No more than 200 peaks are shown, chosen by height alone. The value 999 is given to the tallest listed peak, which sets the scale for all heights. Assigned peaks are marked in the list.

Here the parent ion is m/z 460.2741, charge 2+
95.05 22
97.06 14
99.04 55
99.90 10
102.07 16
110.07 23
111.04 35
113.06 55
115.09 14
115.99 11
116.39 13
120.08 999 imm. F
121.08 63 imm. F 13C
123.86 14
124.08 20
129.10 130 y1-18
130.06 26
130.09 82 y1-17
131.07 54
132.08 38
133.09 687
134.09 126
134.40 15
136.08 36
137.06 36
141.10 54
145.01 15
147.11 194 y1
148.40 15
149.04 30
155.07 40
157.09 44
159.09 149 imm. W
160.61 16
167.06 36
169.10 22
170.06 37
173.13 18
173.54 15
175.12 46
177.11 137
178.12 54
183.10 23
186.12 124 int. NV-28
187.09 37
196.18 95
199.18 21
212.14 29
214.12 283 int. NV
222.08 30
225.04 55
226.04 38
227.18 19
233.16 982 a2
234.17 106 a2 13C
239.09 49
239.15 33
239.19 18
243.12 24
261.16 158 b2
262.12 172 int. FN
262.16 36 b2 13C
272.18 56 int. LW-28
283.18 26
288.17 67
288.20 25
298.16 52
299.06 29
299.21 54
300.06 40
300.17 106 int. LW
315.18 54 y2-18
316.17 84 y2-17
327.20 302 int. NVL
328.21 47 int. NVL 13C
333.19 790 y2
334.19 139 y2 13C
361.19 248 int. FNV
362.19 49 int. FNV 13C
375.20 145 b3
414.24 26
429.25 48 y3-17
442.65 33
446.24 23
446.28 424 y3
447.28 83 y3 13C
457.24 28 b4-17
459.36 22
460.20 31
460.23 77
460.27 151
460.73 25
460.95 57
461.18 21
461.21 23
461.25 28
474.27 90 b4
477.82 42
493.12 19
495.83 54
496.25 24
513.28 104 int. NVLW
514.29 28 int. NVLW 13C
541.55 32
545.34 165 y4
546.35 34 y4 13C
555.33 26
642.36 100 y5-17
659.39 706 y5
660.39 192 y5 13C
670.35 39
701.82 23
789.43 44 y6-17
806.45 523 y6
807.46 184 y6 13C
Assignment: LFNVLWK
Estimated confidence: almost certain
Other possibilities: nothing close
Molecular formula: C47H70N10O9; Monoisotopic mass: 918.5327 Da; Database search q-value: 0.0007; Protein match: Nucleolar pre-ribosomal-associated protein 1 (Dmel\CG12499, Q9VD07); Observed mass: 918.534 Da; Order not fixed by the main ion series: none

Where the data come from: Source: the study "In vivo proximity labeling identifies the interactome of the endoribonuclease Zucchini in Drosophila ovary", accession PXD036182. Organism(s): Drosophila melanogaster. Experimental condition: material: ovary; extract: streptavidin-enriched biotinylated peptides. Digested with trypsin. Recorded with HCD fragmentation (instrument: Orbitrap Eclipse).